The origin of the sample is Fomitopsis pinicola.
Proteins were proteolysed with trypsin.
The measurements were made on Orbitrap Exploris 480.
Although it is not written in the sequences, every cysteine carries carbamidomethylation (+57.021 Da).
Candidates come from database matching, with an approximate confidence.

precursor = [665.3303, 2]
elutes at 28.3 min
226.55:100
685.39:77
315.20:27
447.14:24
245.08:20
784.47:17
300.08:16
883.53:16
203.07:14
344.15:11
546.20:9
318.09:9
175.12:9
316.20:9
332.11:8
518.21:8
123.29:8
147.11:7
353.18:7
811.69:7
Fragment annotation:
y1 +K	147.11
y3 +PA	315.20
y7	685.39
y9 +VV	883.53
b2 +DS	203.07
b3 +D	318.09
b4 +E	447.14
b5 +V	546.20
b3-18	300.08
a5	518.21
internal DE	245.08
internal DEV	344.15
Putative peptide: DSDEVVPATTPAK
How sure: 0.99
Modifications: none | Share of listed intensity explained: 59% | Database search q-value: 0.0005 | Protein match: Mitochondrial aspartate-glutamate transporter AGC1 (FOMPIDRAFT_1022455, S8FQH4) | Location: 16-28 | Peptide ends: one end was not made by the enzyme | Order not fixed by the main ion series: D1-S2, P7-T10, P11-A12